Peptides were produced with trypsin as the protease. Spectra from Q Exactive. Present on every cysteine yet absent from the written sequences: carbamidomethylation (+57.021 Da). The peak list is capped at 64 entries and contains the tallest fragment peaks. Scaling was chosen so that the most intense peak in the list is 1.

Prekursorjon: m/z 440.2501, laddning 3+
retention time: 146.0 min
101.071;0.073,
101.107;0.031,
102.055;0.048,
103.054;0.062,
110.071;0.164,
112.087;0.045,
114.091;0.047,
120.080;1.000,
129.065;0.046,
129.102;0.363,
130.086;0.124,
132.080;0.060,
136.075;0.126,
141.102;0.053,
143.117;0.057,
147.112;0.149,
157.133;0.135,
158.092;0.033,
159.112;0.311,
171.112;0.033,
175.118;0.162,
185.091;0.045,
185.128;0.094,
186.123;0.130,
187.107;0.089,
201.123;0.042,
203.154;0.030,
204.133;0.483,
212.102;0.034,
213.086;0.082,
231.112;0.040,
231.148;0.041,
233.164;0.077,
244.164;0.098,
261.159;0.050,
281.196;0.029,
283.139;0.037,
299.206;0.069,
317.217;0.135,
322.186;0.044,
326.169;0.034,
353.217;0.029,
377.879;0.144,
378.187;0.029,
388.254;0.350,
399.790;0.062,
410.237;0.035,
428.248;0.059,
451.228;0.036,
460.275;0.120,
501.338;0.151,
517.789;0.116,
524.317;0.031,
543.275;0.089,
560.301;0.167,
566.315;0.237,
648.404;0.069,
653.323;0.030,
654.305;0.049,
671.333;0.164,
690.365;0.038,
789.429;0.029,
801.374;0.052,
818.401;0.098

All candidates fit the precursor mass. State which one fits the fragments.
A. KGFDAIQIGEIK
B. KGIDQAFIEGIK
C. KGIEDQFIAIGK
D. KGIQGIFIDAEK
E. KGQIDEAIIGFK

(C)

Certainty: firm
Fragment annotation: 101.07 = immonium Q | 101.11 = a1 | 102.06 = immonium E | 120.08 = immonium F | 129.10 = y1-H2O | 130.09 = y1-NH3 | 141.10 = b3-H2O++ | 143.12 = GI-CO internal | 147.11 = y1 | 157.13 = IA-CO internal | 159.11 = y3++ | 171.11 = GI internal | 185.13 = IA internal | 186.12 = b2 | 187.11 = y2-NH3 | 204.13 = y2 | 233.16 = FI-CO internal | 261.16 = FI internal | 281.20 = b3-H2O | 299.21 = b3 | 317.22 = y3 | 388.25 = y4 | 410.24 = b4-H2O | 428.25 = b4 | 501.34 = y5 | 543.28 = b5 | 648.40 = y6 | 653.32 = b6-H2O | 654.31 = b6-NH3 | 671.33 = b6 | 801.37 = b7-NH3 | 818.40 = b7